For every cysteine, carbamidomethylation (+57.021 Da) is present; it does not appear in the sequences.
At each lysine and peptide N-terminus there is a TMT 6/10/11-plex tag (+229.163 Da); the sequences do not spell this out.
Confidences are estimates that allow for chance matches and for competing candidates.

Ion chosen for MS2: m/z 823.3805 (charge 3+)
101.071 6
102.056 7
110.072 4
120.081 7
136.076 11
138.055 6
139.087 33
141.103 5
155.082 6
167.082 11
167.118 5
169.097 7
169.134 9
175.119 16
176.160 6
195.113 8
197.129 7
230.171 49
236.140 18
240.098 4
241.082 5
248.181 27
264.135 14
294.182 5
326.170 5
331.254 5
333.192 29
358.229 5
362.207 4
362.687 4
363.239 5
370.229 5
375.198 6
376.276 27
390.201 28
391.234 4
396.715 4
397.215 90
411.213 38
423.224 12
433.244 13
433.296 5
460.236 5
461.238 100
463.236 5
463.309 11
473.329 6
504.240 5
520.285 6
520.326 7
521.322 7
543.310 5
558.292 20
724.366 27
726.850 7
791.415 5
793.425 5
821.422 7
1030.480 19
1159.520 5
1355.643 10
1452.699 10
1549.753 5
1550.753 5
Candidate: CAPPS[+79.9663]PPPPVEPATQEEAER, 99%
Modified residues: phosphorylation on S5 | Chemical formula: C100[13C]4H164N26[15N]O38PS | Intensity explained: 45% | Measured neutral mass: 2467.120 Da
Fragment ions: 101.071 [immonium Q]; 102.056 [immonium E]; 175.119 [y1]; 230.171 [tag ion]; 294.182 [internal-PPV]; 326.170 [internal-PVE]; 362.207 [a1]; 375.198 [y3]; 390.201 [b1]; 391.234 [internal-PPPV]; 423.224 [internal-PPVE]; 433.244 [a2]; 461.238 [b2]; 504.240 [y4]; 520.285 [internal-PPPVE]; 558.292 [b3]; 724.366 [b5-H3PO4]; 726.850 [y13++]; 821.422 [b6-H3PO4]; 1030.480 [y9]; 1159.520 [y10]; 1355.643 [y12]; 1452.699 [y13]; 1549.753 [y14]; 1550.753 [y14 isotope]

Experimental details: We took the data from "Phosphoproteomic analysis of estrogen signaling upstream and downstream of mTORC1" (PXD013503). The material is from Homo sapiens. The sample: strain: MCF-7; material: cells; mixed conditions: estrogen; estrogen plus rapamycin. MS instrument: Q Exactive.